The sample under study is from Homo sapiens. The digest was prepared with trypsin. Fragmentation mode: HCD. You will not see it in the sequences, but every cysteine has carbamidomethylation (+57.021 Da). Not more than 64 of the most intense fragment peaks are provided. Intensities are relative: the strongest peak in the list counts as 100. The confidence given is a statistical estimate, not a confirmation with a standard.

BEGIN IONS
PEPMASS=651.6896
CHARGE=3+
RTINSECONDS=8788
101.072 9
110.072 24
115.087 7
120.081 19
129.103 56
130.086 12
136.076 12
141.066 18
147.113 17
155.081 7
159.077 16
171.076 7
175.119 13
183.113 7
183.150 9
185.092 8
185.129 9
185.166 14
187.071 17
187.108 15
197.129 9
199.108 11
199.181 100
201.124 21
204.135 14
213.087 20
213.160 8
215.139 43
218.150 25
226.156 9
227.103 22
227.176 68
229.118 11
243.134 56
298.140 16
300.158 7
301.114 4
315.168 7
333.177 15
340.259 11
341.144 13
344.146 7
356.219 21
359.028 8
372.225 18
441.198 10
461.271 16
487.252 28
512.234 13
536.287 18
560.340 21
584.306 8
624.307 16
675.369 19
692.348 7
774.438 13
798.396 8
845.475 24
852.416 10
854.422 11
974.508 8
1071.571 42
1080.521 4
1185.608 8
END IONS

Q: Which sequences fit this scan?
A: LLLEIADNPEAVDVKDAK (confidence 99%)

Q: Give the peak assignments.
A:
mz,ion
129.103,y1-H2O
130.086,y1-NH3
147.113,y1
159.077,int AD-CO
185.129,int IA
187.071,int AD
199.108,int PE-CO
199.181,a2
201.124,y2-NH3
215.139,int LE-CO
218.150,y2
227.103,int PE
227.176,b2
243.134,int LE
298.140,int PEA
300.158,int IAD
301.114,int ADN
315.168,y3-H2O
333.177,y3
340.259,b3
341.144,int NPE
356.219,int LLE
461.271,y4
512.234,int PEAVD
536.287,y10^2+
560.340,y5
584.306,y11-H2O^2+
675.369,y6
774.438,y7
798.396,y15-H2O^2+
845.475,y8
974.508,y9
1071.571,y10
1185.608,y11

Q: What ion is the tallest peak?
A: What appears at m/z 199.181 is a2, namely the first 2 residues (LL), charge 1+, minus CO.

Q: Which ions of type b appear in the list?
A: b2 and b3.

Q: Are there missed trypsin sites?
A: 1 found, after K15.

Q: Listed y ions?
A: y1, y2, y3, y4, y5, y6, y7, y8, y9, y10 and y11.